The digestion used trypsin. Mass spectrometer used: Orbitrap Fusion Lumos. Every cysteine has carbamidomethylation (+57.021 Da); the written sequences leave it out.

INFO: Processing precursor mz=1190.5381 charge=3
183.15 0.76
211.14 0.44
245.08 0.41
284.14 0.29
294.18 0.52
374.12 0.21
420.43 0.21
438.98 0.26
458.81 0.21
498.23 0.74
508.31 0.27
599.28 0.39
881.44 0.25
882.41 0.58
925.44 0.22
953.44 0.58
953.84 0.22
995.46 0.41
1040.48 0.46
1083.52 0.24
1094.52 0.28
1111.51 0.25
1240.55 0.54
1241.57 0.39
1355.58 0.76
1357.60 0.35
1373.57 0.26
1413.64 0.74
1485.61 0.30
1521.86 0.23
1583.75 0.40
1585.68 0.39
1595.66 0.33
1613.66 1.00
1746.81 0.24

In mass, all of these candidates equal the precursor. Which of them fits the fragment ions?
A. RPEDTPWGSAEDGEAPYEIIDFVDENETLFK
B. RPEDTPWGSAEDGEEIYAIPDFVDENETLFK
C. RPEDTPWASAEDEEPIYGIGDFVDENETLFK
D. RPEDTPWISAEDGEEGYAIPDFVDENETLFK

The answer is C, RPEDTPWASAEDEEPIYGIGDFVDENETLFK.

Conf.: 99%
Marked peaks: 183.15 int(PI-CO), 211.14 int(PI), 245.08 int(ED), 284.14 int(PW), 294.18 y2, 374.12 int(EDE), 498.23 b4, 508.31 y4, 599.28 b5, 882.41 b7, 925.44 a8, 953.44 b8, 995.46 y8, 1040.48 b9, 1083.52 a10, 1094.52 y9, 1111.51 b10, 1240.55 b11, 1355.58 b12, 1413.64 y12, 1583.75 y14, 1585.68 y28-NH3++, 1595.66 b14-H2O, 1613.66 b14, 1746.81 y15